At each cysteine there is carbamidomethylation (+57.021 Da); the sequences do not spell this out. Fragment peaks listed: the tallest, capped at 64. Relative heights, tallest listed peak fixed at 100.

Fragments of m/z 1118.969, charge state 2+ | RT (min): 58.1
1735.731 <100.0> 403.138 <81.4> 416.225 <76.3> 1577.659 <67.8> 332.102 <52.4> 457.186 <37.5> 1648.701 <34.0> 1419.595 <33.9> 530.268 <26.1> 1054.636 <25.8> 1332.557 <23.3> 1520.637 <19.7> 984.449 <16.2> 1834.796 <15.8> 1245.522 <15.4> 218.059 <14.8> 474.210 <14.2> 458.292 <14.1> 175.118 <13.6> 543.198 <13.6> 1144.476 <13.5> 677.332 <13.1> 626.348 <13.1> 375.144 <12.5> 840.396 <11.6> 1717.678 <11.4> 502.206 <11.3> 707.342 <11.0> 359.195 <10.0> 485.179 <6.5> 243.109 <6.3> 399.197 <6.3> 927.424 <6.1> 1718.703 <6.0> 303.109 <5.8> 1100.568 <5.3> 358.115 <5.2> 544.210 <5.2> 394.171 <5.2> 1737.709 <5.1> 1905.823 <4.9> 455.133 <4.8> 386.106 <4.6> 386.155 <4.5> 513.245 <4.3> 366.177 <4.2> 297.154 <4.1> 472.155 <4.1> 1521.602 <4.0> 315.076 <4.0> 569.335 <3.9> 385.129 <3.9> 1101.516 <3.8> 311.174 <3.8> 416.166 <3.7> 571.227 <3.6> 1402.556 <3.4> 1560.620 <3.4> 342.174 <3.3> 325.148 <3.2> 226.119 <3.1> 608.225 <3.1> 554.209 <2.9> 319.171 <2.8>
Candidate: CGNAVSAGTSSTCGSYFNPGSR
Match confidence: 99%
Mods: only the fixed ones
Chemical formula: C89H137N29O35S2
Theoretical neutral mass: 2235.9273 Da
Intensity explained: 77%
Cleavages seen: 19 of 21
Measured neutral mass: 2235.923 Da
Termini: one end was not made by the enzyme
Stretches of unproven order: C1-G2, G20-S21
Fragment ions:
1735.731 <100.0> [y17] 403.138 <81.4> [b4] 416.225 <76.3> [y4] 1577.659 <67.8> [y15] 332.102 <52.4> [b3] 457.186 <37.5> [n/a] 1648.701 <34.0> [y16] 1419.595 <33.9> [y13] 530.268 <26.1> [y5] 1054.636 <25.8> [n/a] 1332.557 <23.3> [y12] 1520.637 <19.7> [y14] 984.449 <16.2> [y9] 1834.796 <15.8> [y18] 1245.522 <15.4> [y11] 218.059 <14.8> [b2] 474.210 <14.2> [a5] 458.292 <14.1> [n/a] 175.118 <13.6> [y1] 543.198 <13.6> [n/a] 1144.476 <13.5> [y10] 677.332 <13.1> [y6] 626.348 <13.1> [n/a] 375.144 <12.5> [a4] 840.396 <11.6> [y7] 1717.678 <11.4> [n/a] 502.206 <11.3> [b5] 707.342 <11.0> [n/a] 359.195 <10.0> [n/a] 485.179 <6.5> [b5-17] 243.109 <6.3> [internal GNA] 399.197 <6.3> [y4-17] 927.424 <6.1> [y8] 1718.703 <6.0> [y17-17] 303.109 <5.8> [n/a] 1100.568 <5.3> [n/a] 358.115 <5.2> [n/a] 544.210 <5.2> [n/a] 394.171 <5.2> [n/a] 1737.709 <5.1> [n/a] 1905.823 <4.9> [y19] 455.133 <4.8> [n/a] 386.106 <4.6> [b4-17] 386.155 <4.5> [n/a] 513.245 <4.3> [y5-17] 366.177 <4.2> [n/a] 297.154 <4.1> [n/a] 472.155 <4.1> [n/a] 1521.602 <4.0> [n/a] 315.076 <4.0> [b3-17] 569.335 <3.9> [n/a] 385.129 <3.9> [b4-18] 1101.516 <3.8> [n/a] 311.174 <3.8> [n/a] 416.166 <3.7> [n/a] 571.227 <3.6> [b6-18] 1402.556 <3.4> [y13-17] 1560.620 <3.4> [n/a] 342.174 <3.3> [internal GNAV] 325.148 <3.2> [n/a] 226.119 <3.1> [n/a] 608.225 <3.1> [n/a] 554.209 <2.9> [n/a] 319.171 <2.8> [y3]

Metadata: Experimental condition: organism: human gut metagenome; material: feces. The digest was prepared with trypsin. MS used: Q Exactive HF.